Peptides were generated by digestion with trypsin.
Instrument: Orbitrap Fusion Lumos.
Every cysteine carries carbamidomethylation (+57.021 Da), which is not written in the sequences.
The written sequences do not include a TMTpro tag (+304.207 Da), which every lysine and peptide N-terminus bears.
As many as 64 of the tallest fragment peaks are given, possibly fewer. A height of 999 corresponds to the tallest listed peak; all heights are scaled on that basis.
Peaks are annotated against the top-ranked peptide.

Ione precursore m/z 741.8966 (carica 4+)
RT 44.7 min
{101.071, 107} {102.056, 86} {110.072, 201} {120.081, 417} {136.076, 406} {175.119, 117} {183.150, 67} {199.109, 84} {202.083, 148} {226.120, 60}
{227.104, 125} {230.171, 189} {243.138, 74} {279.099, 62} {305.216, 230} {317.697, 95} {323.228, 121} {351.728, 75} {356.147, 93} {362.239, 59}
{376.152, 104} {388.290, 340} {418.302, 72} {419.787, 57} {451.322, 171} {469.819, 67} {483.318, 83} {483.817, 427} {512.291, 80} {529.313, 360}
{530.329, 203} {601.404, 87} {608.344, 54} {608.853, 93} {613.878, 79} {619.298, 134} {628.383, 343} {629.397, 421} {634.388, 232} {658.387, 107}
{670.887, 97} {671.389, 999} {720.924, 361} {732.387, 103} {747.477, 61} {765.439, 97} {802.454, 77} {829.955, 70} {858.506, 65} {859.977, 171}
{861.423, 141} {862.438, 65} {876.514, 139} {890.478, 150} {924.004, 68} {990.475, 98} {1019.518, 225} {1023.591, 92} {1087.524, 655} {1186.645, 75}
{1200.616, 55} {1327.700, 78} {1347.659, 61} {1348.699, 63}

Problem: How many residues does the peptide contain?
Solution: It has 20 residues.

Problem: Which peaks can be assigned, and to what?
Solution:
175.119  y1 +R
529.313  y5
628.383  y6 +V
890.478  y8 +FD
1019.518  y9 +E
419.787  b2 2+ +KT
483.817  b3 2+ +Q
613.878  b5 2+ +PY
671.389  b6 2+ +D
720.924  b7 2+ +V
802.454  b8 2+ +Y
859.977  b9 2+ +D
924.004  b10 2+ +Q
512.291  y5-NH3
861.423  y15-NH3 2+
226.120  int QP
279.099  int YD
376.152  int PYD
101.071  Imm-Q
102.056  Imm-E
120.081  Imm-F
136.076  Imm-Y
305.216  tag ion

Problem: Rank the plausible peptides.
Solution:
1. KTQPYDVYDQVEFDVPIGSR | 0.99

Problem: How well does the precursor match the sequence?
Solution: Calculated m/z: 741.8954; error: +1.6 ppm.

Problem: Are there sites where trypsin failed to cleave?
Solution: It contains 1, located after K1.